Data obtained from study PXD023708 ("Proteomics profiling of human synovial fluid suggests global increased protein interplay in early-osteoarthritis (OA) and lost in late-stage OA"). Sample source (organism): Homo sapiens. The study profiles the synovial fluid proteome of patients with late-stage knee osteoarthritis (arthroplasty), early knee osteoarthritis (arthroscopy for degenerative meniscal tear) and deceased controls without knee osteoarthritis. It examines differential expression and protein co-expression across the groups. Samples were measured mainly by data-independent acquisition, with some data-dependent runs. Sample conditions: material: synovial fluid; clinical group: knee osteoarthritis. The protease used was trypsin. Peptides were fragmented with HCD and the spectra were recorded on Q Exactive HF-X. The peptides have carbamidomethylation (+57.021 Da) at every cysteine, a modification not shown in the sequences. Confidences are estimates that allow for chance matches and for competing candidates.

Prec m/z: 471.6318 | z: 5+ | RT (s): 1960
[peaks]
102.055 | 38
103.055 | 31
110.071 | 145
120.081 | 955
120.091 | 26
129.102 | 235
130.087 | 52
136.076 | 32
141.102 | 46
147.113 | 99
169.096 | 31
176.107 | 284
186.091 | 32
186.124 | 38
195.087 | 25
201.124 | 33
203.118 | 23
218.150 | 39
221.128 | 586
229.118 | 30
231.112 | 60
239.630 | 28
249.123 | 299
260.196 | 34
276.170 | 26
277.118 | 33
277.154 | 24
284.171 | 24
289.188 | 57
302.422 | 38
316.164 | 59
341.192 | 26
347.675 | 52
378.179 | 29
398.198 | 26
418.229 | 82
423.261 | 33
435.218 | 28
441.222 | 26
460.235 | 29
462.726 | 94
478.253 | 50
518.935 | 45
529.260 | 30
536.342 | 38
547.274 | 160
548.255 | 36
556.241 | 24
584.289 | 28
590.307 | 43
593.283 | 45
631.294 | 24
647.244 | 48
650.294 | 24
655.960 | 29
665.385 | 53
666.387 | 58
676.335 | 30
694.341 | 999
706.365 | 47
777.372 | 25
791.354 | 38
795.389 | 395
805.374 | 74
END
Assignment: no confident match
Precursor neutral mass: 2353.123 Da